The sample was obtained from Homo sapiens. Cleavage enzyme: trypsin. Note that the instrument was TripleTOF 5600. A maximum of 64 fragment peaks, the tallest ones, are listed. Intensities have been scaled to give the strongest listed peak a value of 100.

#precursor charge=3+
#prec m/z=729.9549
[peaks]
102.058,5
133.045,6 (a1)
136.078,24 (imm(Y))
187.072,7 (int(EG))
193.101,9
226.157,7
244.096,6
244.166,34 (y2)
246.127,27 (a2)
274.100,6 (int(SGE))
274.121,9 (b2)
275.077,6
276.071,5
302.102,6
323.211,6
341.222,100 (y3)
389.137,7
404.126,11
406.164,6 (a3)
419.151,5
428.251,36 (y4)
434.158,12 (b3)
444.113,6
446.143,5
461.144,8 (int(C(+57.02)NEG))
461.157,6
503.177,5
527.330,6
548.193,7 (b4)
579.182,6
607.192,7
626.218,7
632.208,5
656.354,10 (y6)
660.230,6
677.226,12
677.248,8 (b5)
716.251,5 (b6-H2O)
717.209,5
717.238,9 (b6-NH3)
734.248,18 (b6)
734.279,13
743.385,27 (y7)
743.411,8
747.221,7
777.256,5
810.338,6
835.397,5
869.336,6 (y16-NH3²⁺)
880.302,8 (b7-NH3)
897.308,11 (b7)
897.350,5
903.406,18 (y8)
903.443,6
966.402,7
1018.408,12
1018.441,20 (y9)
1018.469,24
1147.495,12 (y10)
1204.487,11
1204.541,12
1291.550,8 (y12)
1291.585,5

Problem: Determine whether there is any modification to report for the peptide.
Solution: Reportable modification: yes; carbamidomethylation on C1, carbamidomethylation on C3 and carbamidomethylation on C12.

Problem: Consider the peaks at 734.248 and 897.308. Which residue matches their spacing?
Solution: gap=163.060; residue=tyrosine (Y); residue mass=163.063

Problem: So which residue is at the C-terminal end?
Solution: Lysine, i.e. K.

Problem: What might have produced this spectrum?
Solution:
1) C(+57.02)IC(+57.02)NEGYSGEDC(+57.02)SEVSPPK: almost certain

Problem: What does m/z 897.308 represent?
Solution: m/z: 897.308 | Ion: b7 | Description: the first 7 residues (CICNEGY), charge 1+

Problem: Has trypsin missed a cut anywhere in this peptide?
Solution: Missed sites: 0.

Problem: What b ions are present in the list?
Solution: b2, b3, b4, b5, b6 and b7.

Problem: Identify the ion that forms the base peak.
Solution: mz=341.222; ion=y3; description=the last 3 residues (PPK), charge 1+